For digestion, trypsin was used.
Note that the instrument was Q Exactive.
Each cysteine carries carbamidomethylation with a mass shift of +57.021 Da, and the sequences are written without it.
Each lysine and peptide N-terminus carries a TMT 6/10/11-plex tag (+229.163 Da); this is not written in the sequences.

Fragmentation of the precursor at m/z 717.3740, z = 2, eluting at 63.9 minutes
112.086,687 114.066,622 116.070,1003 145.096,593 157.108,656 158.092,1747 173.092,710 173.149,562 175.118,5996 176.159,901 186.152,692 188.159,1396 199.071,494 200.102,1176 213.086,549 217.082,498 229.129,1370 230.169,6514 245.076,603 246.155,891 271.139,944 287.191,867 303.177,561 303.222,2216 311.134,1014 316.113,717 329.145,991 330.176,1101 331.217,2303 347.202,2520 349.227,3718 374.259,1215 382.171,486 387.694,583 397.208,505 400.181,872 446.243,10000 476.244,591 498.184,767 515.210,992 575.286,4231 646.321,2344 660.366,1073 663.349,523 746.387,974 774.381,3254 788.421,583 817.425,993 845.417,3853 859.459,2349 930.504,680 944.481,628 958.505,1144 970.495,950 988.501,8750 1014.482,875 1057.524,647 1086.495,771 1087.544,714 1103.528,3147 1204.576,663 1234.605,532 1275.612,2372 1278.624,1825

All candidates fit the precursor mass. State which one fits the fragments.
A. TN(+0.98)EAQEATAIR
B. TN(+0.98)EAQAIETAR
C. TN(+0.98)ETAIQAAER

B.

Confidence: confident
Peak labels:
446.243  b2
988.501  y9
230.169  whole tag
175.118  y1
575.286  b3
845.417  b6
774.381  b5
1103.528  y10
347.202  y3
859.459  y8
646.321  b4
331.217  b1
303.222  a1
158.092  y1-NH3
229.129  y2-NH3
200.102  int(AQ)
958.505  b7
330.176  y3-NH3
660.366  y6
311.134  int(EAQ-H2O)
817.425  a6
329.145  int(EAQ)
746.387  a5
970.495  y9-H2O
271.139  int(AQA)
246.155  y2
400.181  int(EAQA)
1086.495  y10-NH3
316.113  int(N(+0.98)EA)
1087.544  b8
173.092  int(TA)
112.086  imm. R-NH3
930.504  a7
157.108  y1-H2O
245.076  int(N(+0.98)E)
145.096  int(TA-CO)
476.244  y4
788.421  y7
217.082  int(N(+0.98)E-CO)